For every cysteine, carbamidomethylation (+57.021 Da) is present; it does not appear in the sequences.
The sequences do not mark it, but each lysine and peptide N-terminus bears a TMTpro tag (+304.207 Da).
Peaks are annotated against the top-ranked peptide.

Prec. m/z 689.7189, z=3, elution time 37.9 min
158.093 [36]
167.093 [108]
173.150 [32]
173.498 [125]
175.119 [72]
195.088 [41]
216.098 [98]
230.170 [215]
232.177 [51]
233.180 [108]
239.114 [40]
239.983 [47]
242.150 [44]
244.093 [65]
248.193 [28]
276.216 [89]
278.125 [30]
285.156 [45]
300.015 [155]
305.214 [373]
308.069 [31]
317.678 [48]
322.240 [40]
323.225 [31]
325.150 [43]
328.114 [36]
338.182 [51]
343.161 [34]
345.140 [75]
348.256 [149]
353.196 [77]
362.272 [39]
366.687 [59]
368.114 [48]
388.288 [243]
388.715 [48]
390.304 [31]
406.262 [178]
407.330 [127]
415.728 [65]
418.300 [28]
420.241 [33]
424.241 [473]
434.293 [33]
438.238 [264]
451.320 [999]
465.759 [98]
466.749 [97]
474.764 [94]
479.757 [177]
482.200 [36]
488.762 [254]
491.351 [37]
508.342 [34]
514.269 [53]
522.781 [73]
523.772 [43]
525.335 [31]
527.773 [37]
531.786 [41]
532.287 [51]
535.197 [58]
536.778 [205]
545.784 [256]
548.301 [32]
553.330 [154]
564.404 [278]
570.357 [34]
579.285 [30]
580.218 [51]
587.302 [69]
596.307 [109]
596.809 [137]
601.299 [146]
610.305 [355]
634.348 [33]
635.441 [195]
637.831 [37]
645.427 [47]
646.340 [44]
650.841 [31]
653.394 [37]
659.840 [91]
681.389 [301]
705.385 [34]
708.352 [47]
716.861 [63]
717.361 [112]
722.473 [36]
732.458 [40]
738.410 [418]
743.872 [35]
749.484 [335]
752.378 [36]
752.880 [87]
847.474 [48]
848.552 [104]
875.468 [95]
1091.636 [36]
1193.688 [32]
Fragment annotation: {"y1": 451.320, "y2": 564.404, "y3": 635.441, "y4": 749.484, "y5": 848.552, "y7": 1091.636, "b1": 406.262, "b2": 553.330, "b3": 681.389, "b4": 738.410, "b5": 875.468, "b5^2": 438.238, "b6^2": 488.762, "b7^2": 545.784, "b8^2": 610.305, "b9^2": 659.840, "b10^2": 716.861, "b11^2": 752.378, "y1-NH3": 434.293, "y4-NH3": 732.458, "b6-H2O^2": 479.757, "b7-H2O^2": 536.778, "b8-H2O^2": 601.299, "b10-NH3^2": 708.352, "b11-NH3^2": 743.872, "a2": 525.335, "a3": 653.394, "a5": 847.474, "int GH-CO": 167.093, "int GH": 195.088, "int TN": 216.098, "int HT": 239.114, "int NE": 244.093, "int VNA": 285.156, "int NEV-H2O": 325.150, "int NEV": 343.161, "int TNE": 345.140, "int HTNE": 482.200, "tag ion": 305.214}
Likeliest peptide: TFQGHTNEVNAIK, 99%
Chemical formula: C79[13C]14H149N21[15N]4O27
Mass error: -2.8 ppm
Matched intensity: 59%
Order taken from the database: none

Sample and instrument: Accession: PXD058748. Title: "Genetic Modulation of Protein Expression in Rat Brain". This one is from Rattus norvegicus. Sample conditions: material: whole brain. Digest: trypsin. The measurements used Orbitrap Fusion as the mass spectrometer and HCD for fragmentation.